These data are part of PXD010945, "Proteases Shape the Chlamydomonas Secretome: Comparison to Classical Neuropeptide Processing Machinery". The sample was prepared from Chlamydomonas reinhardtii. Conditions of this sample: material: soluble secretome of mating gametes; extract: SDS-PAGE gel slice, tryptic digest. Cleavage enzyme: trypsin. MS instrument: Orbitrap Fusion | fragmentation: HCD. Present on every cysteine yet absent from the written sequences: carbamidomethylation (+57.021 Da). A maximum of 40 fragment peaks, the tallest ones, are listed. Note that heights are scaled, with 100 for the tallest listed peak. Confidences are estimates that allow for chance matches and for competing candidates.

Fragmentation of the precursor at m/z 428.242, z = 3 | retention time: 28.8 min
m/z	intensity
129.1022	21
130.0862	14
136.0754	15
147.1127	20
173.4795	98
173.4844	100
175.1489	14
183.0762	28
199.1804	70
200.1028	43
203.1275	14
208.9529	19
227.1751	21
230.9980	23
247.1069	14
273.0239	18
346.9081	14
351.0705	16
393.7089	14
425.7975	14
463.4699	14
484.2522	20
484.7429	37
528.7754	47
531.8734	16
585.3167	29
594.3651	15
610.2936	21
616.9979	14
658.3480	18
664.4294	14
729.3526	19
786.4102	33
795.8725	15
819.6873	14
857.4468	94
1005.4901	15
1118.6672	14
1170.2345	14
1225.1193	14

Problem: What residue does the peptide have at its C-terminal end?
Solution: Lysine, symbol K.

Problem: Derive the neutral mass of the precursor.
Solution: Evaluating 3 × (m/z − 1.00728) gives 1281.704 Da.

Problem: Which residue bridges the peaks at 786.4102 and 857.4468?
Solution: The gap is 71.0366, which matches alanine (A), residue mass 71.0371.

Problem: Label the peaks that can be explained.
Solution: 147.1127 [y1], 658.3480 [y5], 786.4102 [y7], 393.7089 [y7++], 857.4468 [y8], 528.7754 [y10++], 585.3167 [y11++], 227.1751 [b2], 129.1022 [y1-H2O], 130.0862 [y1-NH3], 484.2522 [y9-H2O++], 484.7429 [y9-NH3++], 199.1804 [a2], 200.1028 [int(AGA)]

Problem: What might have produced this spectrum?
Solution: ILAQAGAERPEK, probability 99%

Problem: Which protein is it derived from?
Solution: Tab2 protein (tab2, Q7X8Y6), residues 127 to 138.

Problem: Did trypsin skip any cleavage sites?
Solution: No.